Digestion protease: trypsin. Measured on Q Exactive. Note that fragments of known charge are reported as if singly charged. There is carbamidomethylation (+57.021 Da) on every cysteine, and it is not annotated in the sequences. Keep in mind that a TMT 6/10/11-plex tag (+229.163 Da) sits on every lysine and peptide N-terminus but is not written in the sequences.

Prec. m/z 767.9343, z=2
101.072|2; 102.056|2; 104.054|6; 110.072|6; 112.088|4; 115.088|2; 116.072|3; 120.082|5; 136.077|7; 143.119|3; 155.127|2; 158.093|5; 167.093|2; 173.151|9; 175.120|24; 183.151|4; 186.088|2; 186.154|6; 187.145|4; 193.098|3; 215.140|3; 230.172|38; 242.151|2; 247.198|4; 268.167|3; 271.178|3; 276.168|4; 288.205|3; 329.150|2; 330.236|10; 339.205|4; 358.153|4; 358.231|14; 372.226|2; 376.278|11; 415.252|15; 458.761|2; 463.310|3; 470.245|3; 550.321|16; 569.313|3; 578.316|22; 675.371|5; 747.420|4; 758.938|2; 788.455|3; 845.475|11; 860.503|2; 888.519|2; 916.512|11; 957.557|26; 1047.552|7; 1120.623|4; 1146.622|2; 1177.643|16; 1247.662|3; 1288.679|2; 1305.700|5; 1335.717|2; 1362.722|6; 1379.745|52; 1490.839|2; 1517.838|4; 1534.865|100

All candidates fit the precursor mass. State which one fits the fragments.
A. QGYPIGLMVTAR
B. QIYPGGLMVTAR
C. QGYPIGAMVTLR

The answer is C.

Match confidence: 99%
Peak annotations: 101.072 = imm. Q, 104.054 = imm. M, 112.088 = imm. R-NH3, 136.077 = imm. Y, 158.093 = y1-NH3, 175.120 = y1, 187.145 = internal TL-CO, 215.140 = internal TL, 230.172 = whole tag, 242.151 = internal IGA, 268.167 = internal PIG, 271.178 = y2-NH3, 288.205 = y2, 330.236 = a1, 339.205 = internal PIGA, 358.231 = b1, 372.226 = y3-NH3, 415.252 = b2, 470.245 = internal PIGAM, 550.321 = a3, 569.313 = internal PIGAMV, 578.316 = b3, 675.371 = b4, 747.420 = y7, 758.938 = precursor-H2O(2+), 788.455 = b5, 845.475 = b6, 860.503 = y8, 888.519 = a7, 916.512 = b7, 957.557 = y9, 1047.552 = b8, 1120.623 = y10, 1146.622 = b9, 1177.643 = y11, 1247.662 = b10, 1534.865 = precursor